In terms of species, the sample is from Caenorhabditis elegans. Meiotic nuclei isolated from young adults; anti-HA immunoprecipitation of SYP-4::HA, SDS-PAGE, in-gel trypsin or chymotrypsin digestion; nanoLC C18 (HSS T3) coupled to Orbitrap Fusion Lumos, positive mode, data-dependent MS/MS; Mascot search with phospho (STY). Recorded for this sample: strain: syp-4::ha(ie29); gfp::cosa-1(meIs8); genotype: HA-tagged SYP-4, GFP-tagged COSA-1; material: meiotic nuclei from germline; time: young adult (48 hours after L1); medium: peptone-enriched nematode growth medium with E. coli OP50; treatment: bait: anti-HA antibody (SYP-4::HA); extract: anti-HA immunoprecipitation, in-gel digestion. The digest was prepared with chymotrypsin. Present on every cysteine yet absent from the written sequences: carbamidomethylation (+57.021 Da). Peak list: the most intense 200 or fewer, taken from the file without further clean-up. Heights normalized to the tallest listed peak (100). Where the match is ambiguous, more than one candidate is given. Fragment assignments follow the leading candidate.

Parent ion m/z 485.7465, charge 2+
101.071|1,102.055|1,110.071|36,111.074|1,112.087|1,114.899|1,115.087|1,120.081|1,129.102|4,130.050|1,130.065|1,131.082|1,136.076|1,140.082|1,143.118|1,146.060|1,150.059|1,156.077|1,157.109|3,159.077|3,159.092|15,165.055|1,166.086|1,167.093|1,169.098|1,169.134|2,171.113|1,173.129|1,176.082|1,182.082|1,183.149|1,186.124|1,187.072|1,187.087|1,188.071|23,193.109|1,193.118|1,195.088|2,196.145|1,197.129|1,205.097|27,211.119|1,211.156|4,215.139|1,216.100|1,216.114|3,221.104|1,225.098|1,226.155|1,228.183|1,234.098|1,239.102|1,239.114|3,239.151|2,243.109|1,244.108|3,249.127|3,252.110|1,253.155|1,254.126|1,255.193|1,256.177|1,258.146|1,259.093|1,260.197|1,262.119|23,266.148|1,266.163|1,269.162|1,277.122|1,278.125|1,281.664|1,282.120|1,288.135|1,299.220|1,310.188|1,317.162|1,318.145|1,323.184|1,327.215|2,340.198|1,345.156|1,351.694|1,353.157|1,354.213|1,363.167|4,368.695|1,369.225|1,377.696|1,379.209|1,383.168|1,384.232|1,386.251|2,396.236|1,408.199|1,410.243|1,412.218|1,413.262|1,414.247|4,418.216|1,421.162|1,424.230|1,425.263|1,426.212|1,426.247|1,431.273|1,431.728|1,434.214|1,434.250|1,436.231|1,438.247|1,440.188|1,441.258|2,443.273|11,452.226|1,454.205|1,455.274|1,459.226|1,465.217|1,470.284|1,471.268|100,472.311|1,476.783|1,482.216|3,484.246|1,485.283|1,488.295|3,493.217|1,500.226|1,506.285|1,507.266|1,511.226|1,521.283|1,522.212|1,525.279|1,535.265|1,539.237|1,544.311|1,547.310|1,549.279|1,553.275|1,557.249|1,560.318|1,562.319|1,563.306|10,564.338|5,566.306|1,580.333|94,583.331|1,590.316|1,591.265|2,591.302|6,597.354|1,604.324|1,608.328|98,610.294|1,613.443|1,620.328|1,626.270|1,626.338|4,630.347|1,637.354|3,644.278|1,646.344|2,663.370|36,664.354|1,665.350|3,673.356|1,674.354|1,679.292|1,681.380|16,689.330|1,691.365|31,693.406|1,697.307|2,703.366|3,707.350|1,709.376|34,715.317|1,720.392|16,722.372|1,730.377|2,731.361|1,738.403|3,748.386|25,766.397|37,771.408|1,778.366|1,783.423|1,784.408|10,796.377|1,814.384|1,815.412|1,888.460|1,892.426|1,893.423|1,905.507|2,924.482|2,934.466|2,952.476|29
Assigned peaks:
y(1) +W	205.097
y(2) +G	262.119
y(3) +T	363.167
y(4) +H	500.226
y(5) +G	557.249
y(6) +S	644.278
y(7) +A	715.317
y(8) +V	814.384
b(2) +RV	256.177
b(3) +A	327.215
b(4) +S	414.247
b(5) +G	471.268
b(6) +H	608.328
b(7) +T	709.376
b(8) +G	766.397
y(1)-H2O	187.087
y(2)-H2O	244.108
y(3)-H2O	345.156
y(4)-H2O	482.216
y(5)-H2O	539.237
y(6)-H2O	626.270
y(7)-H2O	697.307
y(8)-H2O	796.377
b(2)-NH3	239.151
b(3)-NH3	310.188
b(4)-H2O	396.236
b(6)-H2O	590.316
b(6)-NH3	591.302
b(7)-H2O	691.365
b(8)-H2O	748.386
a(2)	228.183
a(3)	299.220
a(4)	386.251
a(5)	443.273
a(6)	580.333
a(7)	681.380
a(8)	738.403
internal AS-CO	131.082
internal VA-CO	143.118
internal AS	159.077
internal GH-CO	167.093
internal VA	171.113
internal GH	195.088
internal HT-CO	211.119
internal ASG	216.100
internal HT-H2O	221.104
internal HT	239.114
internal VAS	258.146
internal SGH	282.120
internal ASGH	353.157
internal SGHT	383.168
immonium H	110.071
immonium R-NH3	112.087
immonium W	159.092
immonium H 13C	111.074
Sequence: RVASGHTGW - 99%
Modified residues: none | Formula: C42H63N15O12 | Theoretical neutral mass: 969.4781 Da | Precursor mass error: +0.4 ppm | Explained intensity: 71% | Bond coverage: 8 of 8 | Observed mass: 969.478 Da